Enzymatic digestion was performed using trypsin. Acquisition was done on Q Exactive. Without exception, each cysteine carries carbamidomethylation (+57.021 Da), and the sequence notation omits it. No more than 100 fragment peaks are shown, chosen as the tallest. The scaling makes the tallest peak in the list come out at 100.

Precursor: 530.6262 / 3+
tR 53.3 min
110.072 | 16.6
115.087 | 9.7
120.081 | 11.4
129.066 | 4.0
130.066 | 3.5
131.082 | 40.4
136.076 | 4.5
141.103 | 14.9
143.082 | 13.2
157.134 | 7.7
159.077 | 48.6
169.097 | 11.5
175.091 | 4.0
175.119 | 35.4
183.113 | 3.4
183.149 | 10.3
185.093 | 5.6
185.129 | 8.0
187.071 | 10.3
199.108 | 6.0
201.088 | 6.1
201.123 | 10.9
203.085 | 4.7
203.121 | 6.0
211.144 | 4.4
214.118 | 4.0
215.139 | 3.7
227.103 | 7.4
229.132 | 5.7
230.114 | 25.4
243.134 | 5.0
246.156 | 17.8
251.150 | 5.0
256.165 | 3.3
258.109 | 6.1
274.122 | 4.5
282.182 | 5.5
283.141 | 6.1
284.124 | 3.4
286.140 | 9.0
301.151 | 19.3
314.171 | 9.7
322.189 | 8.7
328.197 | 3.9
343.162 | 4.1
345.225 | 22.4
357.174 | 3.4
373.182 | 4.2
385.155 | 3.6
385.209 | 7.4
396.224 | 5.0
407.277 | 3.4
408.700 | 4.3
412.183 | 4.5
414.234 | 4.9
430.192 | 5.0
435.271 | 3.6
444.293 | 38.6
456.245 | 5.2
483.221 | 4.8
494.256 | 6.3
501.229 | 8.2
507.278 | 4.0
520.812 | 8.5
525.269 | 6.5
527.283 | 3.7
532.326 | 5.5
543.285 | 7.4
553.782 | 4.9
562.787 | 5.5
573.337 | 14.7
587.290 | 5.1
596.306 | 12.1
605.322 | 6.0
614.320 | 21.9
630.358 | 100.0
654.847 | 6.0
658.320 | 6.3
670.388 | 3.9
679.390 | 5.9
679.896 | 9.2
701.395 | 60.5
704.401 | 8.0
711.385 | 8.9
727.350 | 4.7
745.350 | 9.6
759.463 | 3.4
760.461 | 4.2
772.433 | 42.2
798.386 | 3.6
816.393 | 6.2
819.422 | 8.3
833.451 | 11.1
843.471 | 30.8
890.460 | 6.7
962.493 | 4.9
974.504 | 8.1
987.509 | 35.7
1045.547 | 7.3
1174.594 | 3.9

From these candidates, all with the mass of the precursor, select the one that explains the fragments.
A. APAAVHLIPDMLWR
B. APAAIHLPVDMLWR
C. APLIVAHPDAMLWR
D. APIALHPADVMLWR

The answer is D. b and y ion matches: 4 for A, 5 for B, 6 for C and 12 for D.

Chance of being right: 99%
Fragment annotation: 175.12 [y1], 605.32 [y4], 704.40 [y5], 819.42 [y6], 890.46 [y7], 987.51 [y8], 494.26 [y8^2], 562.79 [y9^2], 654.85 [y11^2], 711.39 [y12^2], 169.10 [b2], 282.18 [b3], 229.13 [y3-NH3^2], 553.78 [y9-H2O^2], 141.10 [a2], 110.07 [imm H]
Probable second peptide in the scan: SAAAIEAMAAAGEVVAR [z=3] - 159.08 [b2], 230.11 [b3], 246.16 [y2], 301.15 [b4], 345.23 [y3], 414.23 [b5], 444.29 [y4], 573.34 [y5], 614.32 [b7], 630.36 [y6], 701.40 [y7], 772.43 [y8], 816.39 [b9], 843.47 [y9], 974.50 [y10], 1045.55 [y11], 1174.59 [y12]